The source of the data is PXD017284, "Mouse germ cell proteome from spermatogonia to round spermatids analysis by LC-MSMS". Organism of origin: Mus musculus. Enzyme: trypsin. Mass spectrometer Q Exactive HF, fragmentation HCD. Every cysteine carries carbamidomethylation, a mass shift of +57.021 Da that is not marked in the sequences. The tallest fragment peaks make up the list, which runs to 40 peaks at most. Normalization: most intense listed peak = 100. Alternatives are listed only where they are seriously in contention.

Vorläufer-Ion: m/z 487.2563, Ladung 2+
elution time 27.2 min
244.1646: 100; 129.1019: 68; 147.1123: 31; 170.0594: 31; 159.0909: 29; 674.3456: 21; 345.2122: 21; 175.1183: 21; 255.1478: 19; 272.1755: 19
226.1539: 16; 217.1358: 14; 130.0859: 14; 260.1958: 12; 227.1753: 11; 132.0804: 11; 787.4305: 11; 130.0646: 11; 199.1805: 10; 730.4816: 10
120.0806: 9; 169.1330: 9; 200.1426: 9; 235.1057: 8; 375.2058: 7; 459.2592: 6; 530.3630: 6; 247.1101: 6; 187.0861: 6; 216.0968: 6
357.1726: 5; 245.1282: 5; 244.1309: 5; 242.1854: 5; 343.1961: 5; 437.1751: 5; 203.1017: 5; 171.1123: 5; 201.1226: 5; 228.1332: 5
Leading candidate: WLSQNPTK [0.98]
Modifications: none
Molecular formula: C44H68N12O13
Calculated monoisotopic mass: 972.5029 Da
Precursor error: -5.0 ppm
Explained intensity: 37%
Backbone bonds with an ion: 5 of 7
From protein: Fas-activated serine/threonine kinase (Fastk, Q9JIX9)
Location: 63-70
Observed mass: 972.498 Da
Matched peaks:
m/z 129.1019: y1-H2O
m/z 130.0859: y1-NH3
m/z 147.1123: y1
m/z 159.0909: Imm-W
m/z 272.1755: a2
m/z 345.2122: y3
m/z 459.2592: y4
m/z 674.3456: y6
m/z 787.4305: y7